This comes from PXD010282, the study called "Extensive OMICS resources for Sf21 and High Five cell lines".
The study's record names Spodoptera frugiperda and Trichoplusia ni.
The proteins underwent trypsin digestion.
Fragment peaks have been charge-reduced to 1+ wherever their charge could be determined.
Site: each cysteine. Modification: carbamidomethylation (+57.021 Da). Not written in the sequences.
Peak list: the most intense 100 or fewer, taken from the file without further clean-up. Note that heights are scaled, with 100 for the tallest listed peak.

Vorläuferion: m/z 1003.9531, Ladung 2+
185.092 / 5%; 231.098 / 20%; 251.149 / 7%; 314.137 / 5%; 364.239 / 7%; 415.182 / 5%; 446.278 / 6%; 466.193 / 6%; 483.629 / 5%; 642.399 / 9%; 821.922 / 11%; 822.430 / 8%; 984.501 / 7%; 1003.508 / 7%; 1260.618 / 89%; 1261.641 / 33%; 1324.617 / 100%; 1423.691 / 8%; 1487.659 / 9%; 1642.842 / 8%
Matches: {"TETTSYPENYDLM(+15.99)GTLR": "90%"}
Formula: C85H131N21O33S | Calculated mass: 2005.8939 Da | Mass error: -1.1 ppm | Bonds covered: 5 of 16
Explained peaks:
  1324.617 y11
  1260.618 y11-CH4SO
  231.098 b2
  1487.659 y12
  1423.691 y12-CH4SO
  984.501 y8
  446.278 y4
  415.182 b4-H2O
  314.137 b3-H2O